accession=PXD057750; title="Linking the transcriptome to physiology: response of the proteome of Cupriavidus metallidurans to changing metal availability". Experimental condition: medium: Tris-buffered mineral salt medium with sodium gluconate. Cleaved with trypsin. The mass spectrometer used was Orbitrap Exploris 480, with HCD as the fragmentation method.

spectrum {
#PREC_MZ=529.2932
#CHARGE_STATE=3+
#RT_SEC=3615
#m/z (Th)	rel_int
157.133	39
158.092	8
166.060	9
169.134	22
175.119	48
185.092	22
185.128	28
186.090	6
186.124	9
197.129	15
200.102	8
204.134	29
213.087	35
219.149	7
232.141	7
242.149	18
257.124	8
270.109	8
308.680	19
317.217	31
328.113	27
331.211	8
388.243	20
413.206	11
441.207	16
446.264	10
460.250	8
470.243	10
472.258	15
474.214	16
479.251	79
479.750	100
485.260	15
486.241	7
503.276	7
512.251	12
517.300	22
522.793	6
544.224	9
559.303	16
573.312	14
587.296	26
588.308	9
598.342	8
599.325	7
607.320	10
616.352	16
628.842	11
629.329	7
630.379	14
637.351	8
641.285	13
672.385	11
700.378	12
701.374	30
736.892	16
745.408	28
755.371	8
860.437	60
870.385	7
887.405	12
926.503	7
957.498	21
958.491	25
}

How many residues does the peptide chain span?
Number of residues: 15.

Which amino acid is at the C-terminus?
The residue is arginine (R).

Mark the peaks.
y1 = 175.12, y3 = 388.24, y4 = 503.28, y5 = 616.35, y5^2 = 308.68, y9^2 = 522.79, y10^2 = 573.31, y11^2 = 637.35, y13^2 = 701.37, y14^2 = 736.89, b2 = 185.13, b3 = 242.15, y1-NH3 = 158.09, y4-H2O = 485.26, y4-NH3 = 486.24, y5-NH3 = 599.33, y8-NH3 = 926.50, y11-NH3^2 = 628.84, a2 = 157.13, internal AGA = 200.10, internal GAQ = 257.12

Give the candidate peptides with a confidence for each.
LAGAQTTVIDLN(deam)GRR
Estimated confidence: secure, 98%

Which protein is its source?
Amidohydrolase 3 domain-containing protein (Rmet_5313, Q1LCF4), residues 46 to 60.

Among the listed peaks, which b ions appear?
b2 and b3.